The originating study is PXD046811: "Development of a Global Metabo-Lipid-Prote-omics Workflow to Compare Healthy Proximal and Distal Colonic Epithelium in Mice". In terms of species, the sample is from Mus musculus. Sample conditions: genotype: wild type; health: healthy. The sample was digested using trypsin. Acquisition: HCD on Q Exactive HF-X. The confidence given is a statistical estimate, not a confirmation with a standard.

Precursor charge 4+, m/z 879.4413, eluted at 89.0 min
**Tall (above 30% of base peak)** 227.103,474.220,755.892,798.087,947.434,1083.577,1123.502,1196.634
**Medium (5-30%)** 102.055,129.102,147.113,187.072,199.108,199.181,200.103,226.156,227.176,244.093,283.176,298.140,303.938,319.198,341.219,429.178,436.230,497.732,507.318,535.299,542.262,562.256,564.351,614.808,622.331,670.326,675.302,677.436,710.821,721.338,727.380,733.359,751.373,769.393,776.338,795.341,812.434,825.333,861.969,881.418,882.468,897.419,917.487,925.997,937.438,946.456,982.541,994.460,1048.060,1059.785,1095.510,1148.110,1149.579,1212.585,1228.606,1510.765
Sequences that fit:
#1 AQVHVSEEGGEPEAMLQVLGPKPALPEGTEDTAK - 99%
Modifications: none
Molecular formula: C151H244N40O54S
Calculated mass: 3513.7297 Da
Error: +1.8 ppm
Explained intensity: 87%
Protein: Gelsolin (Gsn, P13020)
Species: Mus musculus
Neutral mass: 3513.736 Da
What each peak is: {"b11": 1123.502, "y23^3": 798.087, "y23^2": 1196.634, "y9": 947.434, "internal EP": 227.103, "y21^2": 1083.577, "y9^2": 474.220, "y15^2": 755.892, "y19^2": 982.541, "y20^2": 1048.060, "internal PEA": 298.140, "b10": 994.460, "b5": 535.299, "y16^2": 812.434, "y18^2": 925.997, "y12": 1228.606, "immonium E": 102.055, "internal EP-CO": 199.108, "y17^2": 861.969, "b4": 436.230, "y22^2": 1148.110, "y7": 721.338, "b14^2": 710.821, "y1-H2O": 129.102, "internal PK": 226.156, "internal EG": 187.072, "b9": 937.438, "b11^2": 562.256, "b7": 751.373, "internal GPK": 283.176, "y3": 319.198, "internal EGG": 244.093, "y18-NH3^2": 917.487, "y14^2": 727.380, "b10^2": 497.732, "a11": 1095.510, "internal PEAM": 429.178, "internal PEAMLQ": 670.326, "y12^2": 614.808, "internal LQV": 341.219, "y1": 147.113, "b13^2": 675.302, "b6": 622.331, "b2": 200.103, "internal PEAML": 542.262, "b18^2": 946.456, "b15^2": 776.338, "b7-H2O": 733.359, "y15": 1510.765}